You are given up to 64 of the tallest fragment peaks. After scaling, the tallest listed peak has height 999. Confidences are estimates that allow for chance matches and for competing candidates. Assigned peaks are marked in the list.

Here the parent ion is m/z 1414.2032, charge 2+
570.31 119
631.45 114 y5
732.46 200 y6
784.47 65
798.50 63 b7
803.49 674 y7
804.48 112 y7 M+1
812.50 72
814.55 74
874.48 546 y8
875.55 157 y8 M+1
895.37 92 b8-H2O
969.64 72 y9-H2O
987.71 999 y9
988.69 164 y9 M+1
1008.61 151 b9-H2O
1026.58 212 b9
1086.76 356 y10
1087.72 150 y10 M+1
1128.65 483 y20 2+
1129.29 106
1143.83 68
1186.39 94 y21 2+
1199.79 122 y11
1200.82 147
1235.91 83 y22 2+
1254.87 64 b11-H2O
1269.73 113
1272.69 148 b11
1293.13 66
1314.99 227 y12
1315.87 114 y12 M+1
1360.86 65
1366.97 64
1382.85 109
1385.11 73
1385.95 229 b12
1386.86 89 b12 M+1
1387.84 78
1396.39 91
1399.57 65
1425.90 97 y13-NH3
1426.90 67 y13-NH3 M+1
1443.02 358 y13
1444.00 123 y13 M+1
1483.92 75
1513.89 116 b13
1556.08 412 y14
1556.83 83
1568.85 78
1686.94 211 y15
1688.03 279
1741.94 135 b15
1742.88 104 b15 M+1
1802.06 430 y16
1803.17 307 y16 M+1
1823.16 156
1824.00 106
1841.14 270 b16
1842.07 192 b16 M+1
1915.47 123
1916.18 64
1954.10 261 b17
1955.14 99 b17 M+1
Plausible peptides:
#1 EEVVDPEDIDMLQDLVLAATNE[Carbamidomethyl]ALK, 0.65
Neutral mass: 2826.392 Da

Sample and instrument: This one is from Bacillus subtilis subsp. subtilis str. 168. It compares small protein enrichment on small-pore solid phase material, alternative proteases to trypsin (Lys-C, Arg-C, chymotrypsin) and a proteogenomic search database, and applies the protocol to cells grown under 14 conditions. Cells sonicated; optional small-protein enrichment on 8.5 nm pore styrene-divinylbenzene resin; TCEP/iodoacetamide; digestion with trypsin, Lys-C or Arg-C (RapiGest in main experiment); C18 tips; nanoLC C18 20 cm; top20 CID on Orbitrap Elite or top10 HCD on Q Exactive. Sample conditions: strain: 168 trp+; material: cells (intracellular proteins); extract: Lys-C digest; method: LTQ Orbitrap Elite, CID. Cleavage enzyme: trypsin. Dissociation method: CID. Fragment masses are of low resolution, good to about 0.5 m/z.